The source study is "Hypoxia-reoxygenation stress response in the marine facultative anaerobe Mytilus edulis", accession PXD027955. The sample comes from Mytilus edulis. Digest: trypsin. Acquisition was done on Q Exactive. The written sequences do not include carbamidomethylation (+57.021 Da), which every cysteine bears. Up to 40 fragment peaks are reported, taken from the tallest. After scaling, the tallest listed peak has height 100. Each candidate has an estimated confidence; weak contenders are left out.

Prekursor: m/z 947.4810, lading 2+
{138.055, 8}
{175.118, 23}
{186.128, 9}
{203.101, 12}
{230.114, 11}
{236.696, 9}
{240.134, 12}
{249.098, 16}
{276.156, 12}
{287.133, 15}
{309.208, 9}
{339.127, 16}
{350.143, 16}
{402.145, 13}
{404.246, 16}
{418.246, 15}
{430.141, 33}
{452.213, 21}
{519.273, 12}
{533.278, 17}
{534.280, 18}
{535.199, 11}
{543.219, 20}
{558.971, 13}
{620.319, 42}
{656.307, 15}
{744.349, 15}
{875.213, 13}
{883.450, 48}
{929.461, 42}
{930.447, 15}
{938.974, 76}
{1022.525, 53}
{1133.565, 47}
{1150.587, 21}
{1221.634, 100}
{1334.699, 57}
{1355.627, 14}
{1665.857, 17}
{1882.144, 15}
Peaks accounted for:
  203.101 internal-TT
  230.114 b2+
  276.156 y2+
  287.133 b3+
  404.246 y3+
  430.141 b4-NH3+
  519.273 y4+
  543.219 b5-NH3+
  620.319 y5+
  656.307 b6-NH3+
  883.450 y16++
  938.974 precursor-NH3++
  1022.525 y9+
  1133.565 y10-NH3+
  1150.587 y10+
  1221.634 y11+
  1334.699 y12+
Sequences that fit:
1. QTGCLLAQSTTITDKEK [confident]
Mods: only the fixed ones | Precursor mass error: -2.1 ppm | Cleavages seen: 11 of 16 | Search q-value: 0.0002